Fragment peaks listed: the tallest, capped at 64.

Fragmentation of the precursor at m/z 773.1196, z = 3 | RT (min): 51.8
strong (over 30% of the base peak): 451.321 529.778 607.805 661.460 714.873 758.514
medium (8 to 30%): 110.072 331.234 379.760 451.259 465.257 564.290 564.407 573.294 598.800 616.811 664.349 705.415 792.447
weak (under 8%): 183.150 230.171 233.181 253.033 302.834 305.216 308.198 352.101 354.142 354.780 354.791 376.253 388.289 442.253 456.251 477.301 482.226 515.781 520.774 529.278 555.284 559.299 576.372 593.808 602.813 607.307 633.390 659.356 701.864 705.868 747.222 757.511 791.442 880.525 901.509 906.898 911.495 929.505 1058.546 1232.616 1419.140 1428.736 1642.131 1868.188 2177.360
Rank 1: (tmtpro)-ATVESHESSLTLPPIK(tmtpro)
Chance of being right: 99%
Alternatives: nothing close
Mods: a TMTpro tag on the N-terminus and a TMTpro tag on K16 | Molecular formula: C91[13C]14H175N21[15N]4O32 | Error: +7.9 ppm | Backbone bonds with an ion: 13 of 15 | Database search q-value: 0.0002 | Species: Mus musculus
Peak labels: {"y4": 758.514, "b7^2": 529.778, "b9-H2O^2": 607.805, "b11-H2O^2": 714.873, "y3": 661.460, "y1": 451.321, "imm. H": 110.072, "b5": 792.447, "b4": 705.415, "b8^2": 573.294, "y4^2": 379.760, "b6^2": 465.257, "b9^2": 616.811, "b10-H2O^2": 664.349, "b8-H2O^2": 564.290, "y3^2": 331.234, "y2": 564.407, "b3": 576.372, "b6-H2O^2": 456.251, "b11-H2O": 1428.736, "intact tag": 305.216, "a6": 901.509, "b2": 477.301, "b6-H2O": 911.495, "LPP internal": 308.198, "ESH internal": 354.142, "b7-H2O^2": 520.774, "b6": 929.505, "b7": 1058.546, "b1": 376.253, "b9": 1232.616}

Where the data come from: Derived from Mus musculus. Conditions of this sample: run type: fraction series; material: white adipose tissue; fraction: basic pH reverse phase fraction 34. The protease used was trypsin. The measurements used Q Exactive HF as the mass spectrometer and HCD for fragmentation.